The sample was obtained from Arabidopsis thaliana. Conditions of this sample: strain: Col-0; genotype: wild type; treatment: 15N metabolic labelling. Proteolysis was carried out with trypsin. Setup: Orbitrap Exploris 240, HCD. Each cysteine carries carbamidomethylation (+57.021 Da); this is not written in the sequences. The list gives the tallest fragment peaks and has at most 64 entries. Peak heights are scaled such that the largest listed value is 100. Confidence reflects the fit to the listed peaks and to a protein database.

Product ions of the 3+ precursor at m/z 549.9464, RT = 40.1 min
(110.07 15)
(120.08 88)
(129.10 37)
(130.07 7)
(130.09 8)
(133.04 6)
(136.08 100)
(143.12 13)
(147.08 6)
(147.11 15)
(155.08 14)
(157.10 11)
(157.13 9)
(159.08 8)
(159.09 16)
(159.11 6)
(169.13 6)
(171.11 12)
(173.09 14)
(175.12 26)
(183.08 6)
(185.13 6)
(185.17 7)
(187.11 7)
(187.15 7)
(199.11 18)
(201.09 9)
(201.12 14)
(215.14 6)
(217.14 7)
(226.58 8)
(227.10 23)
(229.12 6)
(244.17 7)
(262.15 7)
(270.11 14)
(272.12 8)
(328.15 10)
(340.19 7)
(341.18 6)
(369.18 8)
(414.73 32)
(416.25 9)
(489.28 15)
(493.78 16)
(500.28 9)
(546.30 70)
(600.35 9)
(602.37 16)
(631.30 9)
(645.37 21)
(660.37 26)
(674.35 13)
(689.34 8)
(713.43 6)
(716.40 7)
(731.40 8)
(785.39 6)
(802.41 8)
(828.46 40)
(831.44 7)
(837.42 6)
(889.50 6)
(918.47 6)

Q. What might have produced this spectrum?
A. ATETIDVSDAVGSNIR (0.99)

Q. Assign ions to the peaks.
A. {"y(1)": 175.12, "y(4)": 489.28, "y(5)": 546.30, "y(6)": 645.37, "y(7)": 716.40, "y(8)": 831.44, "y(9)": 918.47, "b(2)": 173.09, "b(6)": 631.30, "b(2)-H2O": 155.08}